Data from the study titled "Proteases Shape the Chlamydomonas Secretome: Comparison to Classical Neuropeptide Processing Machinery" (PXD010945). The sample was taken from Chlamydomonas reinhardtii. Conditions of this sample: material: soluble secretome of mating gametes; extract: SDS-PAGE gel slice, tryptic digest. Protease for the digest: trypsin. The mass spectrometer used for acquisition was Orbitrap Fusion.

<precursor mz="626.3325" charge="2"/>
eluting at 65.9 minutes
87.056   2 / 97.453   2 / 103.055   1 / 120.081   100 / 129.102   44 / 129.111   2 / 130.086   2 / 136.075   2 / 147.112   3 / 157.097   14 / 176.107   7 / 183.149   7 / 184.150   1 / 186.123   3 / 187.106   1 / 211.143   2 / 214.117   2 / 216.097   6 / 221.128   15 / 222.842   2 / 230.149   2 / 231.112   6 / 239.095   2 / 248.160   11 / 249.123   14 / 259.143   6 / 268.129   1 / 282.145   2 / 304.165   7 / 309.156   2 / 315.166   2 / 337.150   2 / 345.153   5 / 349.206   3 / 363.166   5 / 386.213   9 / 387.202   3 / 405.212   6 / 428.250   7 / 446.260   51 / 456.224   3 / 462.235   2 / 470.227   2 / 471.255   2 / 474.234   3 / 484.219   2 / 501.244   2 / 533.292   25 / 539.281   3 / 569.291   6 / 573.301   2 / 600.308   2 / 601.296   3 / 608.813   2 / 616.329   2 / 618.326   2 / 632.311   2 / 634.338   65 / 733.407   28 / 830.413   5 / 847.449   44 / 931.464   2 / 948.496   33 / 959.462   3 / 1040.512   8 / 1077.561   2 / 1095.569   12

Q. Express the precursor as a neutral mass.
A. 1250.650 Da, obtained as 2 × (m/z − 1.00728).

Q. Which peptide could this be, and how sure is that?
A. GVFTNVTSPTTK
Assignment confidence: 0.99

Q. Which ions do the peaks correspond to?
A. immonium N at 87.056 | immonium F at 120.081 | a2 at 129.102 | y1-NH3 at 130.086 | y1 at 147.112 | b2 at 157.097 | internal NV-CO at 186.123 | internal NV at 214.117 | internal TN at 216.097 | internal FT-CO at 221.128 | y2-H2O at 230.149 | internal FT-H2O at 231.112 | y2 at 248.160 | internal FT at 249.123 | b3 at 304.165 | y6-NH3++ at 309.156 | internal TNV at 315.166 | internal FTN-H2O at 345.153 | y3 at 349.206 | internal FTN at 363.166 | b4-H2O at 387.202 | b4 at 405.212 | y4-H2O at 428.250 | y4 at 446.260 | internal VFTN at 462.235 | b5-H2O at 501.244 | y5 at 533.292 | y10-H2O++ at 539.281 | b6-H2O at 600.308 | b6-NH3 at 601.296 | y6-H2O at 616.329 | b6 at 618.326 | y6 at 634.338 | y7 at 733.407 | y8 at 847.449 | y9-NH3 at 931.464 | y9 at 948.496 | y10-H2O at 1077.561 | y10 at 1095.569

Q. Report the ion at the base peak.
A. What appears at m/z 120.081 is immonium F, namely the immonium ion of phenylalanine.

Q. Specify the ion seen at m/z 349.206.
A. The ion at m/z 349.206 is y3, corresponding to the last 3 residues (TTK), charge 1+.

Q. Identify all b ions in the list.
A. b2, b3, b4 and b6.

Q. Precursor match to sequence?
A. With a calculated m/z of 626.3326, the error comes to -0.2 ppm.